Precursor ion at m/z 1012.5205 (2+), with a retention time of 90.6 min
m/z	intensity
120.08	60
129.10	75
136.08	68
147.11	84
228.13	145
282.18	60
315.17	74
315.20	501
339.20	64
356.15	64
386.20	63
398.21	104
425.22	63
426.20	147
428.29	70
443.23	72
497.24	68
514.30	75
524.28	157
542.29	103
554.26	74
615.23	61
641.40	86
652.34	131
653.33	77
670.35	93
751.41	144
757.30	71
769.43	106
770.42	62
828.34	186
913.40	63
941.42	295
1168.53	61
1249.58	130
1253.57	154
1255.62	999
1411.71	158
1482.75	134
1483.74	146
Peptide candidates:
1. VQGTGVAGVPEESGDAAAIPAK: almost certain, 98%
Error: +2.1 ppm
Bond coverage: 11 of 21
Source protein: Uracil-DNA glycosylase (UNG, P13051)
Position in protein: 28-49
Taxon: Homo sapiens
Precursor neutral mass: 2023.026 Da
Peaks accounted for: 147.11 is y1 | 315.20 is y3 | 428.29 is y4 | 641.40 is y7 | 1255.62 is y13 | 1411.71 is y15 | 1482.75 is y16 | 228.13 is b2 | 386.20 is b4 | 443.23 is b5 | 542.29 is b6 | 670.35 is b8 | 769.43 is b9 | 129.10 is y1-H2O | 425.22 is b5-H2O | 426.20 is b5-NH3 | 524.28 is b6-H2O | 652.34 is b8-H2O | 653.33 is b8-NH3 | 751.41 is b9-H2O | 282.18 is internal-AIP | 315.17 is internal-GTGV | 356.15 is internal-PEE | 615.23 is internal-PEESGD | 1483.74 is y16 13C

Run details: The sample analysed here came from Homo sapiens. Ions fragmented via HCD.